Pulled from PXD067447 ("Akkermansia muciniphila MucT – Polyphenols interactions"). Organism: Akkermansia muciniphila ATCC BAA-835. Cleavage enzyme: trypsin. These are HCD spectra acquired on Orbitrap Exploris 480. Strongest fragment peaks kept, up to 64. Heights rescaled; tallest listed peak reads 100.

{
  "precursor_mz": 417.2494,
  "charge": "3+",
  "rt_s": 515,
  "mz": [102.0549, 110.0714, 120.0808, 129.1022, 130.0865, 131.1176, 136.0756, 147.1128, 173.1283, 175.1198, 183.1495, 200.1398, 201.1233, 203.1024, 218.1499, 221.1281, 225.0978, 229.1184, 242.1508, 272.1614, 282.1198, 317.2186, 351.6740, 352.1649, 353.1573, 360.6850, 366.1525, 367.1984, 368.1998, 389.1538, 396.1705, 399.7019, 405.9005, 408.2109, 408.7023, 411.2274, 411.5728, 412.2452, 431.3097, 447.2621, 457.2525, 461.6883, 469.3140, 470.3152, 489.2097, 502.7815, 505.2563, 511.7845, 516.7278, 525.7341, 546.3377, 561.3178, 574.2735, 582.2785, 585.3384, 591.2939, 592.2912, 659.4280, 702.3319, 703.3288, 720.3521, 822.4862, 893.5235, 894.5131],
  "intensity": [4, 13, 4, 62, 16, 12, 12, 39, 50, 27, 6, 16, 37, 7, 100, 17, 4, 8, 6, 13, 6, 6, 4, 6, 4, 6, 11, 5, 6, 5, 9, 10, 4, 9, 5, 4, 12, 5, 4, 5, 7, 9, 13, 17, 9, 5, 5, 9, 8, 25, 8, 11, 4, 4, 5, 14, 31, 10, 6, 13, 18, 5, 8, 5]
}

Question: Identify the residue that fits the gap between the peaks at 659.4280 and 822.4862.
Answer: Difference 163.0582, in line with tyrosine (Y) (residue mass 163.0633).

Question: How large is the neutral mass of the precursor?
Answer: Mass (neutral) 1248.726 Da, computed as (m/z − 1.00728) × 3.

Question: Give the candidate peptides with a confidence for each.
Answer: KVEAYLDRKK (confident, 99%)

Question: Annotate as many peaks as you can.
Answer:
102.05,immonium E
129.10,y1-H2O
130.09,y1-NH3
136.08,immonium Y
147.11,y1
411.23,b4-NH3
411.57,precursor-NH3+++
431.31,y3
447.26,y7++
502.78,y8-H2O++
511.78,y8++
546.34,y4
561.32,y9++
659.43,y5
822.49,y6
893.52,y7

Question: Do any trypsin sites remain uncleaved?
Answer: Count: 3. Location: after K1, R8 and K9.